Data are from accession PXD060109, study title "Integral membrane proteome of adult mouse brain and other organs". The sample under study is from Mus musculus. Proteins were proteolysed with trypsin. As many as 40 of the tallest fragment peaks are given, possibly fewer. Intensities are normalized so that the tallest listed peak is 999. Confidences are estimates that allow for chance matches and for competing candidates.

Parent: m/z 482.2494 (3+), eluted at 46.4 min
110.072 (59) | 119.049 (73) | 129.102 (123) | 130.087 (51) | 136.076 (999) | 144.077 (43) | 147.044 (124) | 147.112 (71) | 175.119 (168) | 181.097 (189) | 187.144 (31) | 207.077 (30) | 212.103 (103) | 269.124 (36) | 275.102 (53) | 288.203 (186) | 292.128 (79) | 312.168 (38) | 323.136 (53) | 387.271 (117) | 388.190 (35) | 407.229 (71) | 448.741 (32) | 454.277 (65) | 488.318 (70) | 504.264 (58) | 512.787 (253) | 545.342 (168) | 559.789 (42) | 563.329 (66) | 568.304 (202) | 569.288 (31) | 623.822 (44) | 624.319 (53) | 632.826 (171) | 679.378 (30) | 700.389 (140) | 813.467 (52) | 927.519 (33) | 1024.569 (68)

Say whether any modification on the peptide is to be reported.
No, there is none to report.

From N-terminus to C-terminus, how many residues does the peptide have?
The peptide is 11 residues long.

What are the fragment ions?
147.112 is y1 | 407.229 is y3 | 563.329 is y4 | 700.389 is y5 | 813.467 is y6 | 927.519 is y7 | 1024.569 is y8 | 512.787 is y8 2+ | 292.128 is b2 | 129.102 is y1-H2O | 130.087 is y1-NH3 | 568.304 is y9-H2O 2+ | 632.826 is y10-NH3 2+ | 275.102 is b2-NH3 | 212.103 is internal-PN | 110.072 is H immonium | 136.076 is Y immonium

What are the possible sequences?
YQEPNLHRPYK
Match probability: 99%